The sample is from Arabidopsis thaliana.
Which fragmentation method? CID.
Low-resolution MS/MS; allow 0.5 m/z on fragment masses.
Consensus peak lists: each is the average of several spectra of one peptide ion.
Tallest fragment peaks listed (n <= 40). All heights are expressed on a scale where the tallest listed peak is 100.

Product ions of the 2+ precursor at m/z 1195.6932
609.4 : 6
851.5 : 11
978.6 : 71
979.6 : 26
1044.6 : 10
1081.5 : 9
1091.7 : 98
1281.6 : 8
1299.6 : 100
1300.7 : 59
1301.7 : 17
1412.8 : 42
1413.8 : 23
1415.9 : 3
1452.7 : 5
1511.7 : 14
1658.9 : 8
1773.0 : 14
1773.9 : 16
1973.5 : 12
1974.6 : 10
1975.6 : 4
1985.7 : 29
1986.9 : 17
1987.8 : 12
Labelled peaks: y3 = 609.4 | y5 = 851.5 | y9 = 1299.6 | y10 = 1412.8 | y11 = 1511.7 | y12 = 1658.9 | y13 = 1773.0 | b6 = 978.6 | b7 = 1091.7 | b10 = 1452.7 | y9-18 = 1281.6 | b6 isotope = 979.6 | y9 isotope = 1300.7 | y10 isotope = 1413.8 | y13 isotope = 1773.9
Candidate: (itraq8)-LTVNFVLPYTSELTGK(itraq8)
ID confidence: 0.99
Runners-up: -
Calculated monoisotopic mass: 2389.3718 Da
Matched intensity: 80%
Bonds covered: 8 of 15
Organism: Arabidopsis thaliana
Order not shown by the fragments: L1-V3, P8-T10, E12-L13, T14-K16